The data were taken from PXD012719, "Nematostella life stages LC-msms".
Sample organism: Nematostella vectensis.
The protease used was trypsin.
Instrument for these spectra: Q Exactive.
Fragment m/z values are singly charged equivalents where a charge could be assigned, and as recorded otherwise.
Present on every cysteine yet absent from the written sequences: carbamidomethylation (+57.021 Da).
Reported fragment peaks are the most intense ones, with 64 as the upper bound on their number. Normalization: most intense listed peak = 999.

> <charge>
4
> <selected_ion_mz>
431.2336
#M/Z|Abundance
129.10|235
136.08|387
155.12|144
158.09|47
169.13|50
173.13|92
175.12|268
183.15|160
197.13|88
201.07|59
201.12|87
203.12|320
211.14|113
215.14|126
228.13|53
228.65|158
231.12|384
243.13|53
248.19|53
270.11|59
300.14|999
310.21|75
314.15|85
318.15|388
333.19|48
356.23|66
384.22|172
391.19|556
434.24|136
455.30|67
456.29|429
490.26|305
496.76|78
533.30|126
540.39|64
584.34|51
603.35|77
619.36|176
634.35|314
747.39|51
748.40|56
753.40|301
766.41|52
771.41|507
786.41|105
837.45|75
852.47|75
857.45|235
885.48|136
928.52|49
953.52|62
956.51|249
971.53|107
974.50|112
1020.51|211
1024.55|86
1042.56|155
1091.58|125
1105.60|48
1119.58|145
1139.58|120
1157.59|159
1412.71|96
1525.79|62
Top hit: VPLVAMHHAYIVSER [secure, 99%]
Modified residues: none; Molecular formula: C78H124N22O20S; Precursor error: -1.7 ppm; Explained intensity: 29%; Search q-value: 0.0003; Taxon: Nematostella vectensis; Residues the ladder does not order: V1-P2, V4-H7, S13-E14
Annotation: 391.19 [y3], 136.08 [imm(Y)], 490.26 [y4], 175.12 [y1], 956.51 [b9], 1119.58 [b10], 434.24 [b8-H2O^2], 885.48 [b8], 1091.58 [a10], 974.50 [y8], 1412.71 [y12], 197.13 [b2], 603.35 [y5], 310.21 [b3], 837.45 [y7], 1525.79 [y13], 766.41 [y6], 169.13 [a2], 928.52 [a9], 158.09 [y1-NH3]